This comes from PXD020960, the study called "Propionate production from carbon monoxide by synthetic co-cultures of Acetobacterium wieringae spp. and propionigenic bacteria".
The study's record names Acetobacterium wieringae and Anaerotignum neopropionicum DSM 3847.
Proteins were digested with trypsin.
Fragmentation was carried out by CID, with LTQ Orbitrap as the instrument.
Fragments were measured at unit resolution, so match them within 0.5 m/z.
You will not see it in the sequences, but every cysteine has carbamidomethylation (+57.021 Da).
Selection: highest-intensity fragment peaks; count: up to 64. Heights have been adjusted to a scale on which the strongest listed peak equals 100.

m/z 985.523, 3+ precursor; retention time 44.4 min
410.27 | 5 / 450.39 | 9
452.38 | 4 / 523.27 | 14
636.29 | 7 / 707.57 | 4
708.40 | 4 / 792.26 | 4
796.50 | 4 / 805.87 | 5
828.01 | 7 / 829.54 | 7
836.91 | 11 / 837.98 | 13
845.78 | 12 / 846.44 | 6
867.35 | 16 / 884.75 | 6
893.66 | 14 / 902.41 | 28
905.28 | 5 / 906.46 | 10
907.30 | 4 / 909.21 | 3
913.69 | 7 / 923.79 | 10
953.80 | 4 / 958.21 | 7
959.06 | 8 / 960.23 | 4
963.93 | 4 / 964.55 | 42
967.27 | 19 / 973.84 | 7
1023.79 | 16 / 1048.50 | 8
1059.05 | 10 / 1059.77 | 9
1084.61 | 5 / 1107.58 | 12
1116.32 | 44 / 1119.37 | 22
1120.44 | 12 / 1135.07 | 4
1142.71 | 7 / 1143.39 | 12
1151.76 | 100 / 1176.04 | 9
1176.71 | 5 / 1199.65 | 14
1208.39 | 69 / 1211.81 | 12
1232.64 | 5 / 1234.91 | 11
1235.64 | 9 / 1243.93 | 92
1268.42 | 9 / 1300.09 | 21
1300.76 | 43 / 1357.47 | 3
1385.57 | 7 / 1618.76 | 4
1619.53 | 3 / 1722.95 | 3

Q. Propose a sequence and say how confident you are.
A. NAGLLAIANALEENKEALAAANQVDM[Oxidation]KR 0.99

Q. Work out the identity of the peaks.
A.
1151.76 → y21^2 or b12
1243.93 → y23^2
1208.39 → y22^2
1116.32 → y20^2
902.41 → y16^2
1119.37 → y10
1300.09 → y24^2
967.27 → y17^2
1023.79 → y18^2
867.35 → y24^3
523.27 → b6-17
893.66 → y16-18^2
837.98 → y15^2
1120.44 → y10 13C
906.46 → y7
923.79 → y26^3
1059.05 → y19^2
450.39 → y3
1048.50 → y9
636.29 → b7-17
1142.71 → y21-18^2
1232.64 → y11
805.87 → y22^3
792.26 → y6
907.30 → y7 13C
953.80 → b19^2
1722.95 → b17

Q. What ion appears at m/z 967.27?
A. Ion y17^2 is the peak at m/z 967.27: the last 17 residues (EENKEALAAANQVDMKR), charge 2+.